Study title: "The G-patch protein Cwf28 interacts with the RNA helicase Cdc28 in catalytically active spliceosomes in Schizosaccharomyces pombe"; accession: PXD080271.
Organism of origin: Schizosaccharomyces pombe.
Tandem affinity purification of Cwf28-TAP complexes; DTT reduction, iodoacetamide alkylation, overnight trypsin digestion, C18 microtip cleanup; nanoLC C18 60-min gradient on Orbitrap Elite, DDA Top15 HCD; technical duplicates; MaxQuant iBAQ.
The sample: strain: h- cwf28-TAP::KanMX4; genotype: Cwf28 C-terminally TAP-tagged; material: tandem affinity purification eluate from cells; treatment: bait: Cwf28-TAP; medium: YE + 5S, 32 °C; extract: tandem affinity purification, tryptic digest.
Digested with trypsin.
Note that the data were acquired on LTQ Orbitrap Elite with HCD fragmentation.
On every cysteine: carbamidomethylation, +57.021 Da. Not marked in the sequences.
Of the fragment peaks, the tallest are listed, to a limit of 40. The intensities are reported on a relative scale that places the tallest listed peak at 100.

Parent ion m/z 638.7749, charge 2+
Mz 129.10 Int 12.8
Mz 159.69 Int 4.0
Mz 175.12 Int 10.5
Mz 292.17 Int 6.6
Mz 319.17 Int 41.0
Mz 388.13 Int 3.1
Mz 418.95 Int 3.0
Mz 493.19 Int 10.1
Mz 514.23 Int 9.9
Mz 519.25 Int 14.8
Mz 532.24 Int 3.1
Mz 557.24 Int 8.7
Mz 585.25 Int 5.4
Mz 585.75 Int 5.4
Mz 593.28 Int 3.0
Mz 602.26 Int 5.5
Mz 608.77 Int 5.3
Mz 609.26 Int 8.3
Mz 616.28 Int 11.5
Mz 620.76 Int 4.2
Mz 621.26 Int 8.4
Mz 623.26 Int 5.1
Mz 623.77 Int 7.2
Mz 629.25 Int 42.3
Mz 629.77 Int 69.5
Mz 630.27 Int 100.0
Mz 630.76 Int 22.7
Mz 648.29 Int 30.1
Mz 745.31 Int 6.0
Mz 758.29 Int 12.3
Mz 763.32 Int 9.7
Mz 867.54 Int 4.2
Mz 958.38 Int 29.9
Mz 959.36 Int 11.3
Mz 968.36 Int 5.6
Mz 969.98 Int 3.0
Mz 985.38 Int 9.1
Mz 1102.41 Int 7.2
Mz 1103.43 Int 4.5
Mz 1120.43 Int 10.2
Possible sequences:
- YKAEDEAESGR with a sodium ion in place of a proton (+21.982 Da); the site is not settled	0.90
From protein: Probable heat shock protein ssa2 (ssa2, O59855); Position in protein: 523-533; Organism: Schizosaccharomyces pombe; Precursor neutral mass: 1275.535 Da
Peak assignments:
Mz 129.10 Int 12.8 ?
Mz 159.69 Int 4.0 ?
Mz 175.12 Int 10.5 y1
Mz 292.17 Int 6.6 b2
Mz 319.17 Int 41.0 y3
Mz 388.13 Int 3.1 ?
Mz 418.95 Int 3.0 ?
Mz 493.19 Int 10.1 y9^2+
Mz 514.23 Int 9.9 b4
Mz 519.25 Int 14.8 y5
Mz 532.24 Int 3.1 ?
Mz 557.24 Int 8.7 y10^2+
Mz 585.25 Int 5.4 ?
Mz 585.75 Int 5.4 ?
Mz 593.28 Int 3.0 ?
Mz 602.26 Int 5.5 ?
Mz 608.77 Int 5.3 ?
Mz 609.26 Int 8.3 ?
Mz 616.28 Int 11.5 ?
Mz 620.76 Int 4.2 ?
Mz 621.26 Int 8.4 ?
Mz 623.26 Int 5.1 ?
Mz 623.77 Int 7.2 ?
Mz 629.25 Int 42.3 b5
Mz 629.77 Int 69.5 precursor-18^2+
Mz 630.27 Int 100.0 precursor-17^2+
Mz 630.76 Int 22.7 ?
Mz 648.29 Int 30.1 y6
Mz 745.31 Int 6.0 y7-18
Mz 758.29 Int 12.3 b6
Mz 763.32 Int 9.7 y7
Mz 867.54 Int 4.2 ?
Mz 958.38 Int 29.9 b8
Mz 959.36 Int 11.3 ?
Mz 968.36 Int 5.6 y9-17
Mz 969.98 Int 3.0 ?
Mz 985.38 Int 9.1 y9
Mz 1102.41 Int 7.2 b10
Mz 1103.43 Int 4.5 ?
Mz 1120.43 Int 10.2 ?